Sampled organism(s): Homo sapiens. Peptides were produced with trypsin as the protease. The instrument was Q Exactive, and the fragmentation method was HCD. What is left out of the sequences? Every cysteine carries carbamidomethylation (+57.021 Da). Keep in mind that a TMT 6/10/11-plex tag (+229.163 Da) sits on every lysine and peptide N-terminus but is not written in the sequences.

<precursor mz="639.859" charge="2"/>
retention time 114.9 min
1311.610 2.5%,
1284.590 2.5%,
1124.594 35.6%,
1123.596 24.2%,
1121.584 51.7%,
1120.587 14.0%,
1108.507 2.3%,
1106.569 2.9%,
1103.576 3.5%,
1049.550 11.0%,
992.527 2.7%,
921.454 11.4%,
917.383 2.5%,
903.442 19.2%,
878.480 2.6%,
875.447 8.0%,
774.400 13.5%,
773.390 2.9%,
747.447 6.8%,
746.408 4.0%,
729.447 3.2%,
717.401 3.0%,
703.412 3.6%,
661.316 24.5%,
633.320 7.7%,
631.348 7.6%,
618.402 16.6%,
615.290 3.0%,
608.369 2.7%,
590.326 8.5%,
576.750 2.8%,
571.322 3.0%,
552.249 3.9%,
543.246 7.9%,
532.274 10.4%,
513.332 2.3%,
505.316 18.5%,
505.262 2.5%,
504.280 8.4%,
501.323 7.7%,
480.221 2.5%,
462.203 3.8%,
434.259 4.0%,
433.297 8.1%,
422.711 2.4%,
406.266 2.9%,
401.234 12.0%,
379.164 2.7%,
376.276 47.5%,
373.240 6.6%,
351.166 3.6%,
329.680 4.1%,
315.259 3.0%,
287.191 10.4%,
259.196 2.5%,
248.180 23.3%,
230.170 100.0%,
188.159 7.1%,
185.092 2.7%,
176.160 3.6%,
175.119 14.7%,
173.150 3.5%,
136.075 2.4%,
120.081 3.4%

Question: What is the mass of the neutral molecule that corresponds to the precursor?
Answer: 1277.703 Da, obtained as 2 × (m/z − 1.00728).

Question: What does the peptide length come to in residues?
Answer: Residue count: 7.

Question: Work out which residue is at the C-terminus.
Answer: K = lysine.

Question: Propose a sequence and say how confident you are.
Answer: GNMELEK, high

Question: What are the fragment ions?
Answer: 230.170 is intact tag; 376.276 is y1; 661.316 is b4; 903.442 is b6; 505.316 is y2; 618.402 is y3; 774.400 is b5; 401.234 is b2; 287.191 is b1; 532.274 is b3; 504.280 is a3; 875.447 is a6; 633.320 is a4; 631.348 is precursor-17^2+; 747.447 is y4; 373.240 is a2; 746.408 is a5; 992.527 is y6; 878.480 is y5; 259.196 is a1